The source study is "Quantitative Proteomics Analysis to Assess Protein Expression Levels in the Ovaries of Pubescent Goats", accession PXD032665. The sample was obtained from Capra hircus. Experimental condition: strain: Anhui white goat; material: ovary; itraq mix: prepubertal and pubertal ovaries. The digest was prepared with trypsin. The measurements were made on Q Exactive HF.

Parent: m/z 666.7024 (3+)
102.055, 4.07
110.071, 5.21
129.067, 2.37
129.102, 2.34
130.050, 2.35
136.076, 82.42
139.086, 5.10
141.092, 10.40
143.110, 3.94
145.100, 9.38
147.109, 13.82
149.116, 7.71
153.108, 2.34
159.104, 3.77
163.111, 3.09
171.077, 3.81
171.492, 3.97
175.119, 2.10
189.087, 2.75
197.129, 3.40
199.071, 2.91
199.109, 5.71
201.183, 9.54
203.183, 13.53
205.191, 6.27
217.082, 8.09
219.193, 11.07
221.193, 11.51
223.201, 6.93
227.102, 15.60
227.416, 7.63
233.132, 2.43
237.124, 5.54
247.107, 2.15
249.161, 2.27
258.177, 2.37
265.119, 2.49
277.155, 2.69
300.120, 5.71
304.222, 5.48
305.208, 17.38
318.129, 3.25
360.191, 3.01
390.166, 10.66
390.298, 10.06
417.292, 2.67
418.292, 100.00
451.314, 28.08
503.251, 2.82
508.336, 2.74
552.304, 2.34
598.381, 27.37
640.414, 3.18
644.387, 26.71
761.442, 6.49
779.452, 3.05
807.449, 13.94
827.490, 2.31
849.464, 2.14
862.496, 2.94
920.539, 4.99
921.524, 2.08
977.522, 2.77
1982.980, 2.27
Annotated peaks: 451.314 = y1 +K[iTRAQ8plex], 598.381 = y2 +F, 761.442 = y3 +Y, 862.496 = y4 +T, 977.522 = y5 +D, 418.292 = b1 +[iTRAQ8plex]-I, 644.387 = b3 +PE, 807.449 = b4 +Y, 920.539 = b5 +L, 390.298 = a1, 779.452 = a4, 189.087 = TD-CO internal, 199.071 = TD-H2O internal, 217.082 = TD internal, 227.102 = PE internal, 318.129 = TDT internal, 390.166 = PEY internal, 102.055 = Imm-E, 136.076 = Imm-Y, 305.208 = tag ion
Putative IDs:
* [iTRAQ8plex]-IPEYLTDTYFK[iTRAQ8plex]	very high
Modifications: an iTRAQ 8-plex tag on the N-terminus and an iTRAQ 8-plex tag on K11; Formula: C81[13C]14H144N18[15N]2O26; Mass error: -5.9 ppm; Intensity explained: 64%; Order not shown by the fragments: P2-E3